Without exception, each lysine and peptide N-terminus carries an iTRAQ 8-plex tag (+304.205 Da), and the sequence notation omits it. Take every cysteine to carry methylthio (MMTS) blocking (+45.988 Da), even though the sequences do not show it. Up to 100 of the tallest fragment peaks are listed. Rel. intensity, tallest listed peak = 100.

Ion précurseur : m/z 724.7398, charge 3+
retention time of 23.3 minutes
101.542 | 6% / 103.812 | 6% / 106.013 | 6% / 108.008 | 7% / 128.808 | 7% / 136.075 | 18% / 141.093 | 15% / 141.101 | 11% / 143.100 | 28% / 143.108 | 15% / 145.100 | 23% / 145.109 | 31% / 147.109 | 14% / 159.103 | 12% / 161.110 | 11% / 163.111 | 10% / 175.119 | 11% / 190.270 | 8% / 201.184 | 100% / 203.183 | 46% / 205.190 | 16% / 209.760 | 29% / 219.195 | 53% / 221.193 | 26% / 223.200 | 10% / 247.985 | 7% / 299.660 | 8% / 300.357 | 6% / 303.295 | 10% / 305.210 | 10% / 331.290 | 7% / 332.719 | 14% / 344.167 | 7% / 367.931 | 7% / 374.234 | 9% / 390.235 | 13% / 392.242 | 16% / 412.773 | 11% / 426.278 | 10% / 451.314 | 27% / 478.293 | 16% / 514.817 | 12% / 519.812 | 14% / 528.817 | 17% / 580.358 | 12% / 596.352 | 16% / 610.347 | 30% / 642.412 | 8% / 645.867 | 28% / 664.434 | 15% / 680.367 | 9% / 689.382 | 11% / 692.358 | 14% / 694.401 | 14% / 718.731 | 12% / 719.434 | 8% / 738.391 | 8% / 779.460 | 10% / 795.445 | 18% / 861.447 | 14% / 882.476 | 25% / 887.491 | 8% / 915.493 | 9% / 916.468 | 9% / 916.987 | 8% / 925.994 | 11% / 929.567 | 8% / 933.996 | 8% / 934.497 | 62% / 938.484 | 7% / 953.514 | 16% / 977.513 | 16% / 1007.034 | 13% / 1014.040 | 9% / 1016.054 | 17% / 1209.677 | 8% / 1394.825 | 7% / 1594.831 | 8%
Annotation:
- y1 +K, 451.314
- y2 +E, 580.358
- y3 +N, 694.401
- y4 +T, 795.445
- y5 +S, 882.476
- y6 +A, 953.514
- b1 +S, 392.242
- b2^2 +K, 412.773
- b3^2 +M, 478.293
- b4^2 +T, 528.817
- b5^2 +Y, 610.347
- b6^2 +A, 645.867
- b7^2 +S, 689.382
- b10^2 +TNE, 861.447
- b4-H2O^2, 519.812
- precursor-H2O^3, 718.731
- imm(Y), 136.075
- cleaved tag, 305.210
Candidate peptides:
1) SKMTYASTNEK | 0.99
Backbone bonds with an ion: 10 of 10; Neutral mass: 2171.198 Da

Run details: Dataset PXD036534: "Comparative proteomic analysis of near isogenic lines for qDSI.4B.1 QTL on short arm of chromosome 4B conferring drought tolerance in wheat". The material is from Triticum aestivum. Flag leaf protein extracted in SDS buffer, chloroform/methanol precipitated, trypsin digested, reduced/alkylated (TCEP/MMTS), iTRAQ 8-plex labelled and pooled; high-pH C18 fractionation into 12 fractions; nanoLC C18 on Q Exactive HF, data-dependent MS/MS. The peptides result from digestion with trypsin. Recorded on Q Exactive HF.